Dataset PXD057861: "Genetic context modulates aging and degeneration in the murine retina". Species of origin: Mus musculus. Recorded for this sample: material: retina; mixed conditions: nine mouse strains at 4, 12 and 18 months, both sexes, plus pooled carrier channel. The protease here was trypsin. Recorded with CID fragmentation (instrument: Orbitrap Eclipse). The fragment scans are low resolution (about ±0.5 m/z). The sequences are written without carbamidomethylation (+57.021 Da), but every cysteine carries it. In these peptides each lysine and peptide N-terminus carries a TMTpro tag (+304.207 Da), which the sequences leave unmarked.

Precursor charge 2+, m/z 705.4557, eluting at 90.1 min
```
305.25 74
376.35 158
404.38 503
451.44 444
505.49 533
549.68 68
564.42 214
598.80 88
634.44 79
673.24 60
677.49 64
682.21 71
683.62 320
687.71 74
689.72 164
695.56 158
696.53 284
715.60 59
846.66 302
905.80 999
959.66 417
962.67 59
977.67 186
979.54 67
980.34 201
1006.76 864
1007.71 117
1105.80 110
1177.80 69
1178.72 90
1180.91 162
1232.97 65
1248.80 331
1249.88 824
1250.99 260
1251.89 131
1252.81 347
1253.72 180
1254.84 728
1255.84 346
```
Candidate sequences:
1. VTPLMIK - 0.50
2. VTPIMLK - 0.50
I/L variants: identical fragment masses.
Measured neutral mass: 1408.897 Da
Identified fragments (best match): 376.35 a1; 404.38 b1; 451.44 y1; 505.49 b2; 564.42 y2; 677.49 y3-H2O; 687.71 a4; 695.56 y3; 696.53 p-H2O^2; 715.60 b4; 846.66 b5; 905.80 y5; 959.66 b6; 1006.76 y6; 1007.71 y6 isotope